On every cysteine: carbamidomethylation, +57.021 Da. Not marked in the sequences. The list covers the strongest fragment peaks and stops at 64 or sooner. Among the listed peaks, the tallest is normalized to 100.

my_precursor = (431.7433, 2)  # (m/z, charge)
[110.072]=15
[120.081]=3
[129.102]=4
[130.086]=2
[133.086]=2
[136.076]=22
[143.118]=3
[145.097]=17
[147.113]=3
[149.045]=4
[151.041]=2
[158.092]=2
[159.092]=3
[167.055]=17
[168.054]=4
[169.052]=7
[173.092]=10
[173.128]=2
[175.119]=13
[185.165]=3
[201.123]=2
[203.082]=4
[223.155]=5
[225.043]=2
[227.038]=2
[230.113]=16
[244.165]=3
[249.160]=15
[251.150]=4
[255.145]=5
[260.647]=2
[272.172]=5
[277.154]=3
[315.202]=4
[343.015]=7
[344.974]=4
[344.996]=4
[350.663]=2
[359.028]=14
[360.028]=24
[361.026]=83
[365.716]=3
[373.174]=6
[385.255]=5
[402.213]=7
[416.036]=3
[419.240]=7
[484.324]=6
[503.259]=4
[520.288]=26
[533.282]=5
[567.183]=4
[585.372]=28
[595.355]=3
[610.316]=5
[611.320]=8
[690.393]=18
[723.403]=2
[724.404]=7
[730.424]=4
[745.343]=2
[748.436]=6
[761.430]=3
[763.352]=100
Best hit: TAGLPTFR (prob. 95%)
Calculated monoisotopic mass: 861.4709 Da; Precursor error: +1.4 ppm; Share of listed intensity explained: 19%; Protein's organism: Phaffia rhodozyma; Precursor neutral mass: 861.472 Da; Residues the ladder does not order: P5-F7
Matched peaks:
120.081,immonium F
145.097,a2+
158.092,y1-NH3+
173.092,b2+
175.119,y1+
230.113,b3+
260.647,y4++
503.259,y4-NH3+
520.288,y4+
690.393,y6+
761.430,y7+
Further peaks fit a co-eluting peptide: LYTVIPR (2+), giving y2+ 272.172, b2+ 277.154, y3+ 385.255, y4+ 484.324, y5+ 585.372, y6+ 748.436

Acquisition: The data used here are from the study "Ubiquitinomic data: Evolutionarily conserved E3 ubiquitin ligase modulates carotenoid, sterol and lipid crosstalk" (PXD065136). The sample was sourced from Phaffia rhodozyma. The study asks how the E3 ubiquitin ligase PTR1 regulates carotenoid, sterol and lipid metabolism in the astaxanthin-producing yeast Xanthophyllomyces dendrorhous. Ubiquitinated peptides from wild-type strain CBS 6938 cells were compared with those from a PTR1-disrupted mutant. Digest: trypsin. The measurements used Q Exactive HF-X as the mass spectrometer and HCD for fragmentation.